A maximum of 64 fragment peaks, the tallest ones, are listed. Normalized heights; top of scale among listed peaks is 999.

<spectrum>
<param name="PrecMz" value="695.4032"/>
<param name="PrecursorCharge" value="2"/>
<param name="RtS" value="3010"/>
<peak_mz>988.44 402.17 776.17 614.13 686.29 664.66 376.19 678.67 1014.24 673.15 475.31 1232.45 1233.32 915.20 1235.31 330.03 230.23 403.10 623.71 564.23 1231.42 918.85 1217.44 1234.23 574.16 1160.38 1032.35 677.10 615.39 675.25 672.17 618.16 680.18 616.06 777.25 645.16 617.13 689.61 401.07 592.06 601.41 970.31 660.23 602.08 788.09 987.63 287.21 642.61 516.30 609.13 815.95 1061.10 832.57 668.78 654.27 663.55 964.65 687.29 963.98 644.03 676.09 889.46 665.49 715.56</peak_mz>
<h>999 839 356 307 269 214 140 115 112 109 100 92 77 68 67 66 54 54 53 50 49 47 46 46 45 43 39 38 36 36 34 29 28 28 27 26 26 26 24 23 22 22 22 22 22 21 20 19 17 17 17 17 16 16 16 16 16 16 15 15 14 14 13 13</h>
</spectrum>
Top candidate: [TMT6plex]-GDPDTTVVK[TMT6plex] (almost certain)
PTMs: a TMT 6/10/11-plex tag on the N-terminus and a TMT 6/10/11-plex tag on K9 | Formula: C55[13C]8H106N12[15N]2O20 | Error: +0.1 ppm | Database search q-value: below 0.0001 | Organism: Mus musculus | Precursor neutral mass: 1388.792 Da | Order taken from the database: G1-D2, P3-D4
Peak labels: 376.19 y1; 475.31 y2; 574.16 y3; 675.25 y4; 776.17 y5; 988.44 y7; 402.17 b2; 614.13 b4; 915.20 b7; 1014.24 b8; 970.31 y7-H2O; 686.29 precursor-H2O++; 403.10 b2 M+1; 676.09 y4 M+1; 777.25 y5 M+1

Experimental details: The biological material was derived from Mus musculus. Cleavage enzyme: trypsin. The fragmentation method was CID. MS2 resolution: low (0.5 m/z tolerance).